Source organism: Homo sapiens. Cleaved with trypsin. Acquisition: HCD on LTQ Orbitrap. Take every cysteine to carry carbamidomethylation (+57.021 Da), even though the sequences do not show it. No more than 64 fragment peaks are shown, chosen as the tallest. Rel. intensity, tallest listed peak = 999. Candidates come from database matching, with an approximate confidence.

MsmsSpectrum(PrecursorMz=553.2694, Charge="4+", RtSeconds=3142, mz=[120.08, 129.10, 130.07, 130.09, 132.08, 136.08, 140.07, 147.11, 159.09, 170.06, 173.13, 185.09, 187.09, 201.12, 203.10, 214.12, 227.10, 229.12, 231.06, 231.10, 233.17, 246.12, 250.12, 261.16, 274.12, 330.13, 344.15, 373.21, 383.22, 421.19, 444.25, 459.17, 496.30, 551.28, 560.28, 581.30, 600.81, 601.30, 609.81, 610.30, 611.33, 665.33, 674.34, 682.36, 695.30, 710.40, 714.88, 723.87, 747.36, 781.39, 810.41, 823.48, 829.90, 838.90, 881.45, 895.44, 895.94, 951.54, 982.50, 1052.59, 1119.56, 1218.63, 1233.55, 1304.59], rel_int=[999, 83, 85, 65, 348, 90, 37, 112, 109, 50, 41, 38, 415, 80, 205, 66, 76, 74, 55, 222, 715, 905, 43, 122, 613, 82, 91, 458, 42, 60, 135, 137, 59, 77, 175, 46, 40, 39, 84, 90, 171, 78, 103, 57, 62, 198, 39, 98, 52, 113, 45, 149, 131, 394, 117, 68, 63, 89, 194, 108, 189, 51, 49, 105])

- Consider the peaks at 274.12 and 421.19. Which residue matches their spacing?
  The difference is 147.07, which corresponds to phenylalanine (F), residue mass 147.07.

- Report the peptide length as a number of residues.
  19 amino acid residues.

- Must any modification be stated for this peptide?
  No reportable modification.

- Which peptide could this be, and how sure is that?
  SWFIDDVEVHTAQTHAPEK - confident, 99%

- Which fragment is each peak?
  120.08 -> immonium F, 129.10 -> y1-H2O, 130.09 -> y1-NH3, 147.11 -> y1, 159.09 -> immonium W, 201.12 -> int ID-CO, 227.10 -> int PE, 229.12 -> int ID, 231.06 -> int DD, 233.17 -> int FI-CO, 246.12 -> a2, 261.16 -> int FI, 274.12 -> b2, 330.13 -> int DDV, 344.15 -> int IDD, 373.21 -> y3, 421.19 -> b3, 444.25 -> y4, 459.17 -> int DDVE, 551.28 -> y10-H2O++, 560.28 -> y10++, 581.30 -> y5, 600.81 -> y11-H2O++, 601.30 -> y11-NH3++, 609.81 -> y11++, 665.33 -> y6-NH3, 674.34 -> y12++, 682.36 -> y6, 723.87 -> y13++, 781.39 -> y14++, 810.41 -> y7, 829.90 -> y15-H2O++, 838.90 -> y15++, 881.45 -> y8, 895.44 -> y16++, 982.50 -> y9, 1119.56 -> y10, 1218.63 -> y11

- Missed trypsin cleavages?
  There are none.

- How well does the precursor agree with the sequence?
  The deviation from the calculated m/z of 553.2683 is +2.0 ppm.

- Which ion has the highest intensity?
  That's immonium F at m/z 120.08, in other words the immonium ion of phenylalanine.

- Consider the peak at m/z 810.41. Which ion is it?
  The peak at m/z 810.41 is y7: the last 7 residues (QTHAPEK), charge 1+.